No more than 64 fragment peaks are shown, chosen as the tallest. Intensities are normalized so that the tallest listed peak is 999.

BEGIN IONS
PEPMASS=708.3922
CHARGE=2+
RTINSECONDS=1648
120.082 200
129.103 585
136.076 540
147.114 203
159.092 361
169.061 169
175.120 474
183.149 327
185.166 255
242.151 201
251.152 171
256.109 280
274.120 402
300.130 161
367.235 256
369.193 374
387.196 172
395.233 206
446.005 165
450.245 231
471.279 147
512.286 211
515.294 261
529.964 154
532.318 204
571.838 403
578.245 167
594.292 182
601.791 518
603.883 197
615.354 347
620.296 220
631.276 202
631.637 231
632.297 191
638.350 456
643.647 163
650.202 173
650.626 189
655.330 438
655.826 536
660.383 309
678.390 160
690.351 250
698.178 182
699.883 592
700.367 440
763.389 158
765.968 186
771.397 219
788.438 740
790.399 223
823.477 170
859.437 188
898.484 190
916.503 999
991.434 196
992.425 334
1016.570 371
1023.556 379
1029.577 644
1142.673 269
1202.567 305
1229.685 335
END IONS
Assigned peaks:
m/z 175.120: y1 +R
m/z 532.318: y4 +K[Carbamidomethyl]TA
m/z 660.383: y5 +Q
m/z 788.438: y6 +Q
m/z 916.503: y7 +Q
m/z 1029.577: y8 +L
m/z 515.294: y8^2+
m/z 1142.673: y9 +L
m/z 571.838: y9^2+
m/z 1229.685: y10 +S
m/z 615.354: y10^2+
m/z 274.120: b2 +WS
m/z 387.196: b3 +L
m/z 771.397: y6-NH3
m/z 898.484: y7-H2O
m/z 450.245: y7-NH3^2+
m/z 256.109: b2-H2O
m/z 369.193: b3-H2O
m/z 699.883: precursor-NH3^2+
m/z 242.151: internal LQ
m/z 159.092: W immonium
Ranked matches:
1. WSLLQQQK[Carbamidomethyl]TAR [fair]

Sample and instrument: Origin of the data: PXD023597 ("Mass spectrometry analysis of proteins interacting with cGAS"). In terms of species, the sample is from Homo sapiens. The sample: strain: HEK293A; material: cell lysate immunoprecipitate; extract: S-protein agarose pull-down, SDS-PAGE gel slices, trypsin digest. Enzyme: trypsin. Acquisition details: instrument LTQ Orbitrap Elite, fragmentation HCD.